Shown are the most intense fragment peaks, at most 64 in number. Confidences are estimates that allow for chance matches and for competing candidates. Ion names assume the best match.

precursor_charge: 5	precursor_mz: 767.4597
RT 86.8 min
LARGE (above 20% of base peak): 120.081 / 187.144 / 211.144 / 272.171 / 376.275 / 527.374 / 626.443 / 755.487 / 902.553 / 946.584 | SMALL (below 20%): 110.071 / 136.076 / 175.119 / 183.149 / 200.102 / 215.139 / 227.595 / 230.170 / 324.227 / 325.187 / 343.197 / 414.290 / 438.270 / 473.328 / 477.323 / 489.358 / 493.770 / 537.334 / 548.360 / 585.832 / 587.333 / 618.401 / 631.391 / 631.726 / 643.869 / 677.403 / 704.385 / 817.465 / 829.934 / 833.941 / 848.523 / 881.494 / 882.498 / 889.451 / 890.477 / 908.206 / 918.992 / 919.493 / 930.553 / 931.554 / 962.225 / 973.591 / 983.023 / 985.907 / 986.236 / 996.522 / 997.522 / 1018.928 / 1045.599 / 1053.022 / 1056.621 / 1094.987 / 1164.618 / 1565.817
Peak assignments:
a2: 187.144
y12²⁺: 946.584
y1: 376.275
Imm-H: 110.071
y19³⁺+i: 986.236
whole tag: 230.170
internal LPL: 324.227
y21³⁺: 1056.621
y2: 489.358
y3: 618.401
b2: 215.139
y20³⁺: 1018.928
y18³⁺: 962.225
y10²⁺: 848.523
y12³⁺+i: 631.726
Imm-Y: 136.076
b4: 343.197
b4-H2O: 325.187
y19³⁺: 985.907
b5-H2O: 438.270
y12³⁺: 631.391
Best candidate: TLAGLPLLVAYK(tmt)DDEIPVLK(tmt)DELIHELK(tmt)
How sure: 90%
Alternative assignments: none
Modifications: a TMT 6/10/11-plex tag on K12, a TMT 6/10/11-plex tag on K20 and a TMT 6/10/11-plex tag on K28
Molecular formula: C170[13C]12H301N36[15N]3O49
Calculated monoisotopic mass: 3832.2574 Da
Mass error: +1.2 ppm
Share of listed intensity explained: 30%
Bond coverage: 11 of 27
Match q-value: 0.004
Protein match: Eukaryotic translation initiation factor 5B (Eif5b, Q05D44)
Residues: 937-964
Order taken from the database: T1-L2, A3-G4, L5-L7, Y11-I16, P17-V18, L19-H25

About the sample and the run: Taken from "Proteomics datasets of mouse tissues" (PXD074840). The material is from Mus musculus. Protein digestion was performed with trypsin. Acquisition: HCD on Orbitrap Exploris 240.